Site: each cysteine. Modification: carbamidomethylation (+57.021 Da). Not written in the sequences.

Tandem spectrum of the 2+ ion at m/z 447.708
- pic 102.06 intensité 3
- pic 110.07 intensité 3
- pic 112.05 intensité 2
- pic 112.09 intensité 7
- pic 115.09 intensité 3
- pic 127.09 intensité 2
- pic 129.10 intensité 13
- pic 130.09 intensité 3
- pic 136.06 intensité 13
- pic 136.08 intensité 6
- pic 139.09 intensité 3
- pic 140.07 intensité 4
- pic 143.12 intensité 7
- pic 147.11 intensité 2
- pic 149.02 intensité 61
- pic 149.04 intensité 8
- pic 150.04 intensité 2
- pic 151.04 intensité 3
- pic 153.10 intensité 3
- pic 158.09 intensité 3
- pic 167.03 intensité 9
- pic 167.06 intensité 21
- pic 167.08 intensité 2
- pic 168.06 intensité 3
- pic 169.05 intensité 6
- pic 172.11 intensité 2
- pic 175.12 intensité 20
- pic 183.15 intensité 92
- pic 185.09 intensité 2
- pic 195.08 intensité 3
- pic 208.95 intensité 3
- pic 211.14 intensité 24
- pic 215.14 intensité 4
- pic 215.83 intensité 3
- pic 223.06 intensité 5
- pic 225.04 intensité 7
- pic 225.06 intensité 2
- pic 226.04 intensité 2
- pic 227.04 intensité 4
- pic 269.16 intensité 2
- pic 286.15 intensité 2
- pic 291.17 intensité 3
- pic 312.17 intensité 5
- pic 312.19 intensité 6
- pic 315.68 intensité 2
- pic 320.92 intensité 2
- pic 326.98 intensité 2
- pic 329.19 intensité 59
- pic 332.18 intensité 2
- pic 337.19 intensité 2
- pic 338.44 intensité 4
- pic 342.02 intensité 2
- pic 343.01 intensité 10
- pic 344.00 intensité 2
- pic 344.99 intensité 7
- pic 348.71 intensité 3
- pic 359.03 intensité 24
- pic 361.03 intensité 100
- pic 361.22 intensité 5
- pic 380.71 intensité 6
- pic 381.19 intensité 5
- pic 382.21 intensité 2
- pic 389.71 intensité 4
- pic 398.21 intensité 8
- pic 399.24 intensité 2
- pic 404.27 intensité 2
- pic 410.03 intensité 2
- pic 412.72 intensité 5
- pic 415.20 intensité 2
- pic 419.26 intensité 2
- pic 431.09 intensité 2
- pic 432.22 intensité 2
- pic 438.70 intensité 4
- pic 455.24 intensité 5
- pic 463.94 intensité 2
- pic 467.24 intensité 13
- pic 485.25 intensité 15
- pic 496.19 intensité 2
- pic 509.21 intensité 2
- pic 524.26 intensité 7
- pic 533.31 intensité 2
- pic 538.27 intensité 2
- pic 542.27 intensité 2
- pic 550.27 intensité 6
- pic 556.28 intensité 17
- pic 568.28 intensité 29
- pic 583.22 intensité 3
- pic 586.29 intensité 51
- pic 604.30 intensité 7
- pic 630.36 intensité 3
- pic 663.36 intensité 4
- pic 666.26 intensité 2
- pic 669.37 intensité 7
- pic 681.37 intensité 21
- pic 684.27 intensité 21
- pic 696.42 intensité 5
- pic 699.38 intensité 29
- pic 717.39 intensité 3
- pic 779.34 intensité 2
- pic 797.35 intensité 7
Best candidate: PLLNDS(ph)R
Probability correct: 0.98
Alternative assignments: none found
Modified residues: phosphorylation on S6 | Chemical formula: C34H60N11O15P | Matched intensity: 28% | Bonds covered: 3 of 6 | From protein: Hepatic and glial cell adhesion molecule (HEPACAM, Q14CZ8) | Precursor neutral mass: 893.401 Da | Order not shown by the fragments: L3-S6
Ions assigned: 112.09 (immonium R-NH3), 158.09 (y_1-NH3), 175.12 (y_1), 183.15 (a_2), 211.14 (b_2), 438.70 (p-H2O++), 586.29 (y_5-H3PO4), 666.26 (y_5-H2O), 684.27 (y_5), 699.38 (y_6-H3PO4), 779.34 (y_6-H2O), 797.35 (y_6)

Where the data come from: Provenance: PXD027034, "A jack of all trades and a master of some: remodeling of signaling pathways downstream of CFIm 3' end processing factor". Organism: Homo sapiens. The peptides were measured on Q Exactive HF.